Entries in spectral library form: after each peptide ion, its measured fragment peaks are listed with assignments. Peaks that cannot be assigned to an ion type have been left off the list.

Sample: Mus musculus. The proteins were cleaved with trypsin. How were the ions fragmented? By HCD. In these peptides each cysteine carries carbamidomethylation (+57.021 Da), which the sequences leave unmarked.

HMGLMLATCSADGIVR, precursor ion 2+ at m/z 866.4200
175.12 ... 0.383 y1
241.11 ... 0.225 a2
244.09 ... 0.054 ADG internal
269.11 ... 1.000 b2
302.15 ... 0.055 MGL internal
308.12 ... 0.122 b3-H2O
326.13 ... 0.258 b3
411.22 ... 0.226 a4
439.21 ... 0.515 b4
444.29 ... 0.807 y4
570.25 ... 0.200 b5
683.34 ... 0.087 b6
717.39 ... 0.073 y7
857.42 ... 0.080 precursor-H2O^2
877.43 ... 0.090 y8
978.47 ... 0.342 y9
1049.50 ... 0.452 y10
1162.59 ... 0.430 y11
1293.63 ... 0.416 y12
1406.70 ... 0.095 y13
1463.74 ... 0.807 y14
1594.78 ... 0.118 y15
Est. probability: 99%

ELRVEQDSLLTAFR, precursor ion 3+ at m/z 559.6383
120.08 ... 0.230 Imm-F
175.12 ... 0.380 y1
201.12 ... 0.271 SL internal
215.14 ... 0.187 a2
225.12 ... 0.337 b2-H2O
229.12 ... 0.381 VE internal
305.16 ... 0.153 y2-NH3
322.19 ... 0.142 y2
381.22 ... 0.104 b3-H2O
393.22 ... 0.327 y3
480.29 ... 0.257 b4-H2O
494.27 ... 0.997 y4
498.30 ... 0.106 b4
589.35 ... 0.154 y5-H2O
607.36 ... 1.000 y5
609.34 ... 0.282 b5-H2O
627.35 ... 0.145 b5
720.44 ... 0.247 y6
737.40 ... 0.092 b6-H2O
755.41 ... 0.092 b6
790.45 ... 0.155 y7-NH3
807.47 ... 0.132 y7
870.43 ... 0.378 b7
939.45 ... 0.365 b8-H2O
957.46 ... 0.381 b8
1042.55 ... 0.176 a9
1070.55 ... 0.186 b9
Est. probability: 99%

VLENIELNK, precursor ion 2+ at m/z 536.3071
84.05 ... 0.047 Imm-E-H2O
84.08 ... 0.098 Imm-K-NH3
86.10 ... 1.000 Imm-L/I
87.06 ... 0.027 Imm-N
102.06 ... 0.055 Imm-E
129.10 ... 0.202 y1-H2O
130.09 ... 0.027 y1-NH3
147.11 ... 0.111 y1
185.17 ... 0.928 a2
200.14 ... 0.022 NI-CO internal
213.16 ... 0.267 b2
215.14 ... 0.117 LE-CO internal
216.10 ... 0.097 EN-CO internal
228.13 ... 0.063 NI internal
243.13 ... 0.168 LE internal
244.09 ... 0.080 EN internal
244.13 ... 0.027 y2-NH3
261.16 ... 0.166 y2
339.17 ... 0.063 LEN-H2O internal
356.22 ... 0.022 IEL internal
357.18 ... 0.142 LEN internal
374.24 ... 0.151 y3
470.26 ... 0.017 LENI internal
485.27 ... 0.070 y4-H2O
486.22 ... 0.077 ENIE internal
503.28 ... 0.135 y4
616.37 ... 0.068 y5
730.41 ... 0.138 y6
841.44 ... 0.063 y7-H2O
859.45 ... 0.254 y7
972.53 ... 0.056 y8
Est. probability: 99%

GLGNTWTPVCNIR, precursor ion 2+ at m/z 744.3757
133.04 ... 0.060 Imm-C(cam)
143.12 ... 0.237 a2
159.09 ... 0.081 Imm-W
171.11 ... 0.146 b2
175.12 ... 0.223 y1
200.14 ... 0.047 a3
228.14 ... 0.052 b3
273.12 ... 0.079 GNT internal
298.18 ... 0.112 TPV internal
425.22 ... 0.052 b5-H2O
562.28 ... 0.083 y4
584.29 ... 0.060 PVCNI internal
661.35 ... 0.045 y5
713.32 ... 0.056 b7-NH3
741.37 ... 0.047 y6-NH3
758.40 ... 1.000 y6
859.44 ... 0.463 y7
1045.53 ... 0.301 y8
1146.57 ... 0.109 y9
Est. probability: 99%